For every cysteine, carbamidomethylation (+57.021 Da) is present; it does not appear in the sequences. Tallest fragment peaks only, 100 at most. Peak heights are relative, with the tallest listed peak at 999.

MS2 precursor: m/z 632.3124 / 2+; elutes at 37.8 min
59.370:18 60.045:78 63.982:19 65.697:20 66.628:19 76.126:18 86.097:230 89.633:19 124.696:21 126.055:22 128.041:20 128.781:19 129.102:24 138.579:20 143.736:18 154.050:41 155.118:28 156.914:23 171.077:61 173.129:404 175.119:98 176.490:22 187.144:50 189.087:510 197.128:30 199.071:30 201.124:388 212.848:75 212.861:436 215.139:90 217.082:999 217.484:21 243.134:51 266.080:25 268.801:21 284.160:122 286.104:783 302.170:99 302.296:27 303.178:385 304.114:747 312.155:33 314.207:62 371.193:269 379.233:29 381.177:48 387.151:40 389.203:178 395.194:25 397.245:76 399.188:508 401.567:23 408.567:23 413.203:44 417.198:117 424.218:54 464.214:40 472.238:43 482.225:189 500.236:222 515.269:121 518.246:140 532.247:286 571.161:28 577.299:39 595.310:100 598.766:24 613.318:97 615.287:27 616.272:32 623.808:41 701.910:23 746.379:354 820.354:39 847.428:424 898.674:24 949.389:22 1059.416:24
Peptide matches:
1. SESITITNDQR [confident]
Calculated monoisotopic mass: 1262.6103 Da; Cleavages seen: 7 of 10; From protein: Heat shock 70 kDa protein C (CNAG_06443, J9VW24); Order taken from the database: S1-E2, I6-T7, N8-D9
Fragment matches: y1 +R 175.119, y2 +Q 303.178, y4 +ND 532.247, y6 +IT 746.379, y7 +T 847.428, y7 2+ 424.218, b2 +SE 217.082, b3 +S 304.114, b4 +I 417.198, b5 +T 518.246, y5-H2O 615.287, y5-NH3 616.272, y9-H2O 2+ 515.269, b2-H2O 199.071, b3-H2O 286.104, b4-H2O 399.188, b5-H2O 500.236, b6-H2O 613.318, a1 60.045, a2 189.087, a4 389.203, internal-SI-CO 173.129, internal-IT-CO 187.144, internal-IT-H2O 197.128, internal-SI 201.124, internal-IT 215.139, internal-SIT-H2O 284.160, internal-SIT 302.170, imm L/I 86.097

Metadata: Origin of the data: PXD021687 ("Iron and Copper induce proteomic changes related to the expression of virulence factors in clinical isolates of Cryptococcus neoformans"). The sample was sourced from Cryptococcus neoformans VNI. Recorded for this sample: strain: clinical isolate 2807 (VNI); material: cytoplasmic protein extract of yeast cells; medium: minimal medium. Protease used: trypsin. Instrument of acquisition: Q Exactive HF.